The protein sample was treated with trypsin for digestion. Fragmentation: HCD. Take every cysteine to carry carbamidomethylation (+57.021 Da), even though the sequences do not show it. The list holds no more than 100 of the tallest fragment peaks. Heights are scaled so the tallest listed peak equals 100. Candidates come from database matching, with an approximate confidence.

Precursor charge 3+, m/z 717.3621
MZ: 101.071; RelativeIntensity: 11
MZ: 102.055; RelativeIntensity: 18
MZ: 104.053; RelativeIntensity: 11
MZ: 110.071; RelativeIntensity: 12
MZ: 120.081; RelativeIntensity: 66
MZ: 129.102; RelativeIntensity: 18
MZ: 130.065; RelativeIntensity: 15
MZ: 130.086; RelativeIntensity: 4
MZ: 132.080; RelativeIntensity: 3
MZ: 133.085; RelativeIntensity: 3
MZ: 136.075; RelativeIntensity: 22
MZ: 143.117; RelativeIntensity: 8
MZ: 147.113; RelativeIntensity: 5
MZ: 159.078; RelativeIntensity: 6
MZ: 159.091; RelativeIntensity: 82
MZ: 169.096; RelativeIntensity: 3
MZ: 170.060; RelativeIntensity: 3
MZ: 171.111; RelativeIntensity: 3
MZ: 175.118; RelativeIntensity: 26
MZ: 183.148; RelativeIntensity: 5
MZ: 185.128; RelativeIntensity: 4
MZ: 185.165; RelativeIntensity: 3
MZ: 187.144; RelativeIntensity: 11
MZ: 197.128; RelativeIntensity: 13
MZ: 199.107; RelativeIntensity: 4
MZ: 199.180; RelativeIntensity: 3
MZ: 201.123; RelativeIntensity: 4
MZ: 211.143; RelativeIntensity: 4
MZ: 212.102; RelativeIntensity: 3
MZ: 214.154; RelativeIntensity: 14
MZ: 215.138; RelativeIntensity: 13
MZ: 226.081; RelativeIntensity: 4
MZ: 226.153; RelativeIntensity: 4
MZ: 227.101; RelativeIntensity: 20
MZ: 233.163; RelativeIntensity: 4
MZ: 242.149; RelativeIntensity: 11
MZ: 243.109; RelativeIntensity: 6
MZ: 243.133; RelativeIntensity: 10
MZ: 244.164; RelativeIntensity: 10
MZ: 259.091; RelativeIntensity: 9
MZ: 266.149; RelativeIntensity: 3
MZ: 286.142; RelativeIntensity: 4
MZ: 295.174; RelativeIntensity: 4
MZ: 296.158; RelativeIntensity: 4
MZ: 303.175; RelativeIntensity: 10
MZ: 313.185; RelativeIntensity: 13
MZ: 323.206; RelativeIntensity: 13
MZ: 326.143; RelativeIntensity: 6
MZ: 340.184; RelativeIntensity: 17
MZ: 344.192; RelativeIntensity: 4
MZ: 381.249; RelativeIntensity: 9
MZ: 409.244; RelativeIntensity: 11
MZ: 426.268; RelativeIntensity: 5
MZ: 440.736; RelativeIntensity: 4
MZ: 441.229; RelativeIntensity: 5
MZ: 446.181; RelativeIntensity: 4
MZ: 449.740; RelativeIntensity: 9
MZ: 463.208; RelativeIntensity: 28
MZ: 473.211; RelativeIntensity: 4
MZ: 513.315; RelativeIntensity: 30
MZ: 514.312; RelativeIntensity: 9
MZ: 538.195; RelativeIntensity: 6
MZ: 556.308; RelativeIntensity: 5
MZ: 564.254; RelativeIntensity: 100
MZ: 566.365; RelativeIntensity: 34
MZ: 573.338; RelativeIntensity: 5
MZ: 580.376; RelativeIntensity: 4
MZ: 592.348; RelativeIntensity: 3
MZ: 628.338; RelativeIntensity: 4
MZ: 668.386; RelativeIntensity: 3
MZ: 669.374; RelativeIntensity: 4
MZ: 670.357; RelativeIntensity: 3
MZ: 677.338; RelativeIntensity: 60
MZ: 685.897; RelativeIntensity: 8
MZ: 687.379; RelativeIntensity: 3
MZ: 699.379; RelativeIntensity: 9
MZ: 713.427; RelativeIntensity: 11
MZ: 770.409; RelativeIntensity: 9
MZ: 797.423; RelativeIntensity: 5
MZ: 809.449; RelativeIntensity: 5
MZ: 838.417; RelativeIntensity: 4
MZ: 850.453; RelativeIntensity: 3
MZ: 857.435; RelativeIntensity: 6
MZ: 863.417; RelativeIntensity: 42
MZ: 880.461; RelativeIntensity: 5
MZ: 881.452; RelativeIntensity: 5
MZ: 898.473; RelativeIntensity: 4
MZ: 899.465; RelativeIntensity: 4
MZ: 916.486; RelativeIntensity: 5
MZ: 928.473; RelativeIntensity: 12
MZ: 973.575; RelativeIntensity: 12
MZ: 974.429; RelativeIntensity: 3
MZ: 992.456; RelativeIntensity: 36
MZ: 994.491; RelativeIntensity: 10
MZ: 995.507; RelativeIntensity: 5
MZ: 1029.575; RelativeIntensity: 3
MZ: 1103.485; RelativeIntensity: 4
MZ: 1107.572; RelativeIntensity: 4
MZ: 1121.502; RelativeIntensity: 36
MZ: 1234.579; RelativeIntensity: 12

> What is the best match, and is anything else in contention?
QLALFNQTLEEWLTCQR (prob. 99%)

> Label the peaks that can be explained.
[(101.071, "a1"), (102.055, "imm. E"), (120.081, "imm. F"), (159.091, "imm. W"), (175.118, "y1"), (185.128, "int LA"), (187.144, "int TL-CO"), (197.128, "int TL-H2O"), (214.154, "a2"), (215.138, "int TL"), (242.149, "b2"), (243.109, "int NQ"), (243.133, "int LE"), (259.091, "int EE"), (295.174, "b3-H2O"), (296.158, "b3-NH3"), (303.175, "y2"), (313.185, "b3"), (409.244, "b4-NH3"), (426.268, "b4"), (446.181, "y3-NH3"), (463.208, "y3"), (556.308, "b5-NH3"), (564.254, "y4"), (573.338, "b5"), (669.374, "b6-H2O"), (670.357, "b6-NH3"), (677.338, "y5"), (687.379, "b6"), (797.423, "b7-H2O"), (863.417, "y6"), (898.473, "b8-H2O"), (899.465, "b8-NH3"), (916.486, "b8"), (992.456, "y7"), (1029.575, "b9"), (1103.485, "y8-H2O"), (1121.502, "y8"), (1234.579, "y9")]

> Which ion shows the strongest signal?
The ion at m/z 564.254 is y4, corresponding to the last 4 residues (TCQR), charge 1+.